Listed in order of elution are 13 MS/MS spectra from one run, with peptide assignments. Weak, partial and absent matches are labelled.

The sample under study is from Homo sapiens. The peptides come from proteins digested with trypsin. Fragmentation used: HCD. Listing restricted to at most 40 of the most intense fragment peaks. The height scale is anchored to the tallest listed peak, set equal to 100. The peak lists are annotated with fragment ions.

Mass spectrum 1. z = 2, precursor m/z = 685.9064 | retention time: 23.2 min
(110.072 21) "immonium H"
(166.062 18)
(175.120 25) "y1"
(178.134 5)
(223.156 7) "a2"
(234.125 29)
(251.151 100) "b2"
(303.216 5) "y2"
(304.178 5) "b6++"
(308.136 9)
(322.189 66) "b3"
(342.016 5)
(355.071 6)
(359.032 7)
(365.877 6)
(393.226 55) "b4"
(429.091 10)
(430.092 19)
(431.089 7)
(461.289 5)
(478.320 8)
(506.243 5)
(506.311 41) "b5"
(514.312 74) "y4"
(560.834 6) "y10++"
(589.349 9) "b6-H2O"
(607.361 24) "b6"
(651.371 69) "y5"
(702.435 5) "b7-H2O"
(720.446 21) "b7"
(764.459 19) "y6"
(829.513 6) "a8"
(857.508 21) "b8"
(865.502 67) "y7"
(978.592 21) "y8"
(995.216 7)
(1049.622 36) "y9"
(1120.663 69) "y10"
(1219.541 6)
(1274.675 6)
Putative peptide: IHAAITLHPNKR
Estimated probability: 0.99
Formula: C61H103N21O15
Matched intensity: 83%

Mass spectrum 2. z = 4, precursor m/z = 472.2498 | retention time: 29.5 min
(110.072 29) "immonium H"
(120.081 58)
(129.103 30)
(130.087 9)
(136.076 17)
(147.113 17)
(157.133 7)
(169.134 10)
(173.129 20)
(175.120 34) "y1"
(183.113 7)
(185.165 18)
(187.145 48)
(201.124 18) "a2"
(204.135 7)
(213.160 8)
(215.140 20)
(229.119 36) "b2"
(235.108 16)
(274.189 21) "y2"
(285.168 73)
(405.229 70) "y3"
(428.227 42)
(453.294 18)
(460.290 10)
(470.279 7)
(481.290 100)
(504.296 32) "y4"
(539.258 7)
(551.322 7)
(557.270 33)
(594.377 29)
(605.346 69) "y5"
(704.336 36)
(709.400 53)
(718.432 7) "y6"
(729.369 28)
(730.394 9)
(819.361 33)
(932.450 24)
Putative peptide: LDHEAVHQHTLTVMVR
Estimated probability: 0.90
Formula: C81H132N26O24S
Matched intensity: 28%

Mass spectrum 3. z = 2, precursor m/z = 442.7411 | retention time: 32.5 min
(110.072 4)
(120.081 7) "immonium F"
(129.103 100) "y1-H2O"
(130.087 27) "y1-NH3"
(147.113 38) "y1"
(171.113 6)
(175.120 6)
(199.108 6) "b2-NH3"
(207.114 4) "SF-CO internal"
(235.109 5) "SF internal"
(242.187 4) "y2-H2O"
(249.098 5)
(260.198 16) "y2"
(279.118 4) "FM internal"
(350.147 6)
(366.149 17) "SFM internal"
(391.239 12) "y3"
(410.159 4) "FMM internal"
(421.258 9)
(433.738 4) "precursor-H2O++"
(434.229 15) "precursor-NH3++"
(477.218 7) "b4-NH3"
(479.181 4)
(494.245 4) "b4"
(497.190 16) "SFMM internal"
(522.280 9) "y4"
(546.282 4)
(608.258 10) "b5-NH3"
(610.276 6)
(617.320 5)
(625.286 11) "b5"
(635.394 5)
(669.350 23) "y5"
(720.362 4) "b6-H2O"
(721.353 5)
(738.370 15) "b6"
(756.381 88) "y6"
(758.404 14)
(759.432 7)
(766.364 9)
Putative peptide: KSFMMIK
Estimated probability: 0.50
Lower-ranked matches: KSFMMLK - 0.50

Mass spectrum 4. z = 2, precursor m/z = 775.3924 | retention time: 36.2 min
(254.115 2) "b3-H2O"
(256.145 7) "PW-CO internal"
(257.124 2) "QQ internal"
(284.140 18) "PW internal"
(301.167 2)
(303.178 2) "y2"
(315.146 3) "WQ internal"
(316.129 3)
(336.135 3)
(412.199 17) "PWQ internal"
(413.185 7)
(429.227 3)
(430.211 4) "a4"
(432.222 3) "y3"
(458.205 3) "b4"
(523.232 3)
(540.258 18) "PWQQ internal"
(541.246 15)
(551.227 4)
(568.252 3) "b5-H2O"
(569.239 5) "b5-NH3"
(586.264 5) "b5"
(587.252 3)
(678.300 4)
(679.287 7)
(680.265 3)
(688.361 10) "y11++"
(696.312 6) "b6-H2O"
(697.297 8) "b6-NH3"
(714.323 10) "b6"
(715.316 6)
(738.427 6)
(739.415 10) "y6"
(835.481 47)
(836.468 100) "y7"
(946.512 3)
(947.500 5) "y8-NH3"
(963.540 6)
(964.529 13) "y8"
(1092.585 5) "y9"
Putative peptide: SSPWQQPPPLQ[Deamidated]QR
Estimated probability: 0.90
Lower-ranked matches: SSPWQQPPPLQQ[Deamidated]R - 0.05
Formula: C69H104N20O21
Matched intensity: 68%

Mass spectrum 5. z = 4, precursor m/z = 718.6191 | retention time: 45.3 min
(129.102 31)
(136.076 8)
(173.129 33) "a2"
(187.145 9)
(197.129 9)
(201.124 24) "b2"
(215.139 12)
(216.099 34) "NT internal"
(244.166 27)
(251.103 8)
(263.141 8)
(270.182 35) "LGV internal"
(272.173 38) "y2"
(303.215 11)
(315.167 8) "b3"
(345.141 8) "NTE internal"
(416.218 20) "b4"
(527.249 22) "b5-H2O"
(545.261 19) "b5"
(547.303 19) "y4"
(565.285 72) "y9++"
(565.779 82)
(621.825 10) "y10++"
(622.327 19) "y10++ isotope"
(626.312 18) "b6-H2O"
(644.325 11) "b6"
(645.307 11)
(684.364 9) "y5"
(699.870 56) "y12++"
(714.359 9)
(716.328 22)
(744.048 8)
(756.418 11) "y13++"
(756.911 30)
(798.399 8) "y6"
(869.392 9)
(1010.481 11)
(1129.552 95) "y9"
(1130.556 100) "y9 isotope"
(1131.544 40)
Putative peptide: LSNTEVSKEDQQLGVIPSFNHFQPR at M+1
Estimated probability: 0.90
Formula: C126H196N36O41
Matched intensity: 66%

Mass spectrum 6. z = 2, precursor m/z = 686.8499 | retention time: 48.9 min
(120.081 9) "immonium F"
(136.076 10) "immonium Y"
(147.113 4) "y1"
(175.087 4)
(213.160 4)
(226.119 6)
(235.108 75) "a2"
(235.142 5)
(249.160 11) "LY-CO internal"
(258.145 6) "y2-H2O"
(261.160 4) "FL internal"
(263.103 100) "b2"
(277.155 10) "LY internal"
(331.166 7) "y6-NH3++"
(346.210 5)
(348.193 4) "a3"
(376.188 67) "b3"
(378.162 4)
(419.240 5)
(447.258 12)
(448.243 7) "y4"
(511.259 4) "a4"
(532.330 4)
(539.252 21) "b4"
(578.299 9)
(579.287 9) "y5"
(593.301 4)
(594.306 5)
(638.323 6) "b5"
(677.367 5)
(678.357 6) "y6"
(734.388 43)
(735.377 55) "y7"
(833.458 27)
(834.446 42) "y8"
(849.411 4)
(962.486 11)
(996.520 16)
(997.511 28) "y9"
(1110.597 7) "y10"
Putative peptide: DFLYVGVMTAQ[Deamidated]K
Estimated probability: 0.75
Lower-ranked matches: DFLYVGVMTAQK at M+1 - 0.15

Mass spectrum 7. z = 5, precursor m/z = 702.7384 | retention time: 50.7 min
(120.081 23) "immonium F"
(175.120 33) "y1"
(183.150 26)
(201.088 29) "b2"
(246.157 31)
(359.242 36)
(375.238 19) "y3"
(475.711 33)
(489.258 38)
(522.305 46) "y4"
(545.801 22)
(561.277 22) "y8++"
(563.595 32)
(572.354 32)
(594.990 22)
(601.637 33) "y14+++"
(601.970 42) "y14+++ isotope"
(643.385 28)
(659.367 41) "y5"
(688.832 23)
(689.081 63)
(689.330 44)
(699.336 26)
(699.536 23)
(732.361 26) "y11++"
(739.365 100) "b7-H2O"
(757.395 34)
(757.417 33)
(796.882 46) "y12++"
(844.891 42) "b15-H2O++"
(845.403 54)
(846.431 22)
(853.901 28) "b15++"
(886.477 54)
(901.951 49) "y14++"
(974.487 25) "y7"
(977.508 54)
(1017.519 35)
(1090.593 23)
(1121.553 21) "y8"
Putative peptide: EAAELKDPTDHYHAQPLEDNLFEWHFTVR at M+1
Estimated probability: 0.90
Formula: C159H226N42O49
Matched intensity: 44%

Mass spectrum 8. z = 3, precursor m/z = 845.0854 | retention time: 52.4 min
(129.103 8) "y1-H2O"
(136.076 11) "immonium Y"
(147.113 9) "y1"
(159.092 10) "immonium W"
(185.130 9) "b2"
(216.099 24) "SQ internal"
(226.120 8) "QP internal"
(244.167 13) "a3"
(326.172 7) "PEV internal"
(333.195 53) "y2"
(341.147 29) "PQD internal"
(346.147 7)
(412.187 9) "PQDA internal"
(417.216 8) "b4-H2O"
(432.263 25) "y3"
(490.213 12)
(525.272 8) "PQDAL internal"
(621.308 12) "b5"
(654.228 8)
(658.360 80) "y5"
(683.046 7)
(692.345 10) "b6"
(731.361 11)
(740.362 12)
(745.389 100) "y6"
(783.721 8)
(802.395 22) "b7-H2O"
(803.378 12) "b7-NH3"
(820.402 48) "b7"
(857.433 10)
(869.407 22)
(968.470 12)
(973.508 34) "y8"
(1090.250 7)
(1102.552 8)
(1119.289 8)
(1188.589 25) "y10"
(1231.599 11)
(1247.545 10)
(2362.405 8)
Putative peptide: LASYWAQPQDALSQEVSPEVWK at M+1
Estimated probability: 0.80
Lower-ranked matches: LASYWAQPQ[Deamidated]DALSQEVSPEVWK - 0.05

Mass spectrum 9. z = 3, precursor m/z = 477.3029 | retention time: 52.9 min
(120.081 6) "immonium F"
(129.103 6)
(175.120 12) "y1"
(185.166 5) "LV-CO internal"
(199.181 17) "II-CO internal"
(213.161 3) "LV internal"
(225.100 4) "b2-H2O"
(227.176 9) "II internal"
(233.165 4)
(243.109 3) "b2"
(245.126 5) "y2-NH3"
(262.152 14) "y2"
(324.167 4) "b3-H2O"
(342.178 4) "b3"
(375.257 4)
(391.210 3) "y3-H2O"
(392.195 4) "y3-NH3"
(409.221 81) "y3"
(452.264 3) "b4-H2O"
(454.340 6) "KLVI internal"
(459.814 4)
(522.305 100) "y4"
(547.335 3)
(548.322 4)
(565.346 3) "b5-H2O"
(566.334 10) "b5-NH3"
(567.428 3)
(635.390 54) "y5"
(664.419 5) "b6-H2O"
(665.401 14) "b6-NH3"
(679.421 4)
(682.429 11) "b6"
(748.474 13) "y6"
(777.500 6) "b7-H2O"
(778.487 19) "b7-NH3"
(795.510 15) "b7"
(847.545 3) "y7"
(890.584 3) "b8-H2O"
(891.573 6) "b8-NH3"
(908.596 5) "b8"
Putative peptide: QNVKLVIILFSR
Estimated probability: 0.99
Formula: C67H116N18O16
Matched intensity: 93%

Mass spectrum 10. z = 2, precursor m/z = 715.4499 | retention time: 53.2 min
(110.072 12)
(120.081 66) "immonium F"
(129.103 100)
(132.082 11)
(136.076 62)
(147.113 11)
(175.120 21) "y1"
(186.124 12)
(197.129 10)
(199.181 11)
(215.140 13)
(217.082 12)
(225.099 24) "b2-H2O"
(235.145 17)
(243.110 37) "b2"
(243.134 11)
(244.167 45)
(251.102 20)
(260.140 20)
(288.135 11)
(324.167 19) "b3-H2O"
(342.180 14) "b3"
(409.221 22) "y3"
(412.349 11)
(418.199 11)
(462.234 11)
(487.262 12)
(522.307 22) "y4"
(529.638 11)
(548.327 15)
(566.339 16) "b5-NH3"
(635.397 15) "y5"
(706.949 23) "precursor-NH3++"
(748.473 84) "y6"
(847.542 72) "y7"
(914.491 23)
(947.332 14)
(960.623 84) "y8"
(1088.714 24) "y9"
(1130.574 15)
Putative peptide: QNVKLVIILFSR
Estimated probability: 0.99
Formula: C67H116N18O16
Matched intensity: 52%

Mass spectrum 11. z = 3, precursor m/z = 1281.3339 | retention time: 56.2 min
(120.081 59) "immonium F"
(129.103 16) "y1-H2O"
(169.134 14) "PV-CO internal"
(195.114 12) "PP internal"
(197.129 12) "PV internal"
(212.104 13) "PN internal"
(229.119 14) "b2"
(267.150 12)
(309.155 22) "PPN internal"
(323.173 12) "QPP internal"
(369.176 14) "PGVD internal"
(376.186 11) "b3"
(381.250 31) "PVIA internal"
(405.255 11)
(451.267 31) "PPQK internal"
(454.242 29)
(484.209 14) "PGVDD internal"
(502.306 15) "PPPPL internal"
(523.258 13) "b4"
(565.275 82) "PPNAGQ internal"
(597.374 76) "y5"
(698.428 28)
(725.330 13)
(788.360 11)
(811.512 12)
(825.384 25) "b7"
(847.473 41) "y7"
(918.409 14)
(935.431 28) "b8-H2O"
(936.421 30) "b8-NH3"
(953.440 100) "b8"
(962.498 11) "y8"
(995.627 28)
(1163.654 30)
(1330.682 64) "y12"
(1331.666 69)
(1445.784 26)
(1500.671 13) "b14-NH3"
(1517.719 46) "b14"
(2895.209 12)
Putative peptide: VEFFSSQQPPNAGQPPPPLPVIALPGVDDSYPPQKK
Estimated probability: 0.90
Formula: C178H269N43O52
Matched intensity: 73%

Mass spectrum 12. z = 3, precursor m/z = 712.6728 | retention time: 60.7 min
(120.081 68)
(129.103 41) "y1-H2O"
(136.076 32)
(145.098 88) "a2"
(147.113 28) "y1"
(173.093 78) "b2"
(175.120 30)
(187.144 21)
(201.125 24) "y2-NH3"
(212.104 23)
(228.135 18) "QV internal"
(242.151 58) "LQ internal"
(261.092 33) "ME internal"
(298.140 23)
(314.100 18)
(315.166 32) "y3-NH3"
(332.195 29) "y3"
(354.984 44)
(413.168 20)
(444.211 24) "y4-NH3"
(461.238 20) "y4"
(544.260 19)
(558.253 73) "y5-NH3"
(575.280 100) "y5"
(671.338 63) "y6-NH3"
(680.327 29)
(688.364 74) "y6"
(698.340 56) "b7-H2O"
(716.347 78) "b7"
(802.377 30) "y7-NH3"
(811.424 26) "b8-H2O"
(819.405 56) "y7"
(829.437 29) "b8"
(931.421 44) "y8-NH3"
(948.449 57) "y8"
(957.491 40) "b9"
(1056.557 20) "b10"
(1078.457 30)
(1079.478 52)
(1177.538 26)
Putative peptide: TALDDTVLQVMEMINENAK at M+1
Estimated probability: 0.90
Formula: C89H151N23O33S2
Matched intensity: 74%

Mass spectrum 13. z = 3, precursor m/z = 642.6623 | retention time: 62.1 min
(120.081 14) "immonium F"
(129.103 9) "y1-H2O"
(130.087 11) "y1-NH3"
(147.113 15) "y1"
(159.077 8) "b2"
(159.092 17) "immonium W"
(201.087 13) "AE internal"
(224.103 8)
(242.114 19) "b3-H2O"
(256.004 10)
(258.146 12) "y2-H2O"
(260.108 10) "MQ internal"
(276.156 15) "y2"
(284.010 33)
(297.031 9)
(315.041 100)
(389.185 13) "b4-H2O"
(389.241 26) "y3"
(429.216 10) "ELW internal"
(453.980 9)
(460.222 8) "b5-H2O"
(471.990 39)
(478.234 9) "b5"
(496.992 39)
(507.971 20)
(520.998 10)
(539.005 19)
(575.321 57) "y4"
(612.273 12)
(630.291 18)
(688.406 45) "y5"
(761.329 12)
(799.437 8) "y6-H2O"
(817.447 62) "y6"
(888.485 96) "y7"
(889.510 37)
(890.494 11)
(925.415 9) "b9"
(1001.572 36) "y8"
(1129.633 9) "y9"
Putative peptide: ASTFASTMQLAELWLEK
Estimated probability: 0.99
Formula: C87H136N20O27S
Matched intensity: 58%